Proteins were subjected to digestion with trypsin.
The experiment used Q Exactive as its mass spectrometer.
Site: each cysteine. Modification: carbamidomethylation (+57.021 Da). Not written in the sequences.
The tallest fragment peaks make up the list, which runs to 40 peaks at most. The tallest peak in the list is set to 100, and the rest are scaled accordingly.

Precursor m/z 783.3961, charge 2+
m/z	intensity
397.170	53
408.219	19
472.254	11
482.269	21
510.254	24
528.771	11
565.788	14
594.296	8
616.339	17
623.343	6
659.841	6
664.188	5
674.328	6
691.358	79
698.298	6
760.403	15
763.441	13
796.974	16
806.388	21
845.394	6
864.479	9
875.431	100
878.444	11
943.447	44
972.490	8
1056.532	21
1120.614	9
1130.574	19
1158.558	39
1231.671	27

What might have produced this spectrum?
[Gln->pyro-Glu]-QGLDILHDPWFNK (confidence 0.99)

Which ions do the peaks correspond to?
b8 = 875.431, y5 = 691.358, b4 = 397.170, y7 = 943.447, b10 = 1158.558, b5 = 510.254, y6 = 806.388, y8 = 1056.532, a10 = 1130.574, b7 = 760.403, y8 2+ = 528.771, b9 = 972.490, b6 = 623.343, y5-NH3 = 674.328

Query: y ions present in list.
y5, y6, y7 and y8.

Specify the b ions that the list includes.
b4, b5, b6, b7, b8, b9 and b10.